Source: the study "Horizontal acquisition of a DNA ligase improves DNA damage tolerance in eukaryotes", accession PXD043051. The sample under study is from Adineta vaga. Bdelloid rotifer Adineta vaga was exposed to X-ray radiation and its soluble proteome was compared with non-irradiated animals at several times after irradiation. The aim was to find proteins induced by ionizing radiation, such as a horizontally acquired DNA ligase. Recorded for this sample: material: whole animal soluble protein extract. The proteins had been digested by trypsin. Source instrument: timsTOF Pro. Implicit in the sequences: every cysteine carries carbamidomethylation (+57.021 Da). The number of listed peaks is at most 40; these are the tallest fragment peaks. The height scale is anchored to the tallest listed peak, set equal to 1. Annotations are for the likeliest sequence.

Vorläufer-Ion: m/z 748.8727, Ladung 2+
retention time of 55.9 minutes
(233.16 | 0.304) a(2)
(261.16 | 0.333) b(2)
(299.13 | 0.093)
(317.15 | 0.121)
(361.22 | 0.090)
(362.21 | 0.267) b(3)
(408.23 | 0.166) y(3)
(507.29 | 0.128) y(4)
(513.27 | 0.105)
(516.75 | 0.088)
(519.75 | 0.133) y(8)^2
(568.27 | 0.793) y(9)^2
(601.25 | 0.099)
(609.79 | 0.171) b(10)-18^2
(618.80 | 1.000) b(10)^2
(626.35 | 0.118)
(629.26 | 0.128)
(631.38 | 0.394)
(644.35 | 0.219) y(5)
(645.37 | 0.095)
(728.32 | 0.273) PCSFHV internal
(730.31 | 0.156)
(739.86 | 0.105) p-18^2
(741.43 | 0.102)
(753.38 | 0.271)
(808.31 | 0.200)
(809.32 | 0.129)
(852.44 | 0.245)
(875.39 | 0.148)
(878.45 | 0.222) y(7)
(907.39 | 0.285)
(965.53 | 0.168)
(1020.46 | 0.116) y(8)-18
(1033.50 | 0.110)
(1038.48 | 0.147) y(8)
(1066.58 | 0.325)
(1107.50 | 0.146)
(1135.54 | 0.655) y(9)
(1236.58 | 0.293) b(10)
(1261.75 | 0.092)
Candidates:
- FITPCSFHVFNK | very high
Chemical formula: C71H101N17O17S | Monoisotopic mass: 1495.7282 Da | Explained intensity: 59% | Bond coverage: 8 of 11 | Precursor neutral mass: 1495.731 Da | Stretches of unproven order: F1-I2, S6-F7, N11-K12